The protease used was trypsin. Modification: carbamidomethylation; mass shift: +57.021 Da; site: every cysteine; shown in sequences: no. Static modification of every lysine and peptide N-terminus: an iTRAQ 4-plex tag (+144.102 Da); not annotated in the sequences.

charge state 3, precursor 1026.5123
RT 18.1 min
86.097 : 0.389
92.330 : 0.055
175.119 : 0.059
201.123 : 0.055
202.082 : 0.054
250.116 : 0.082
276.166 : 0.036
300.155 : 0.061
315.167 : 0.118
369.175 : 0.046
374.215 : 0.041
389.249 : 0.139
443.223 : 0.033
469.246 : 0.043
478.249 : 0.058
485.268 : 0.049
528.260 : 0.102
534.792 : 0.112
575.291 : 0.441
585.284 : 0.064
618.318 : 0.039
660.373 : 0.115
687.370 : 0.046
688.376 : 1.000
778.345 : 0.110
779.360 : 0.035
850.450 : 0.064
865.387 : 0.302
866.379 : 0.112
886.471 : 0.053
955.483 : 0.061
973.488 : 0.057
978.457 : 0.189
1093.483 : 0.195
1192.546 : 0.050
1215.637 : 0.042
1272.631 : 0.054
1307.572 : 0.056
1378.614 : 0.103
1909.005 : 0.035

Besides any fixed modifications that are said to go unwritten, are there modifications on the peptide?
No, nothing to report.

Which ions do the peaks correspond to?
175.119: y1 +R; 276.166: y2 +T; 389.249: y3 +L; 618.318: y5 +ND; 778.345: y6 +C; 865.387: y7 +S; 978.457: y8 +L; 1093.483: y9 +D; 1192.546: y10 +V; 1307.572: y11 +D; 1378.614: y12 +A; 374.215: b2 +TQ; 575.291: b4 +SN; 688.376: b5 +L; 886.471: b7 +PT; 973.488: b8 +S; 1215.637: b10 +LE; 1272.631: b11 +G; 955.483: b8-H2O; 660.373: a5; 201.123: internal-SL; 202.082: internal-SN; 300.155: internal-LEG; 315.167: internal-SNL; 443.223: internal-QSNL; 585.284: internal-PTSLEG; 86.097: imm L/I

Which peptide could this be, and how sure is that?
TQSNLPTSLEGLSNLADVDLSCNDLTR 0.99

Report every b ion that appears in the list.
b2, b4, b5, b7, b8, b10 and b11.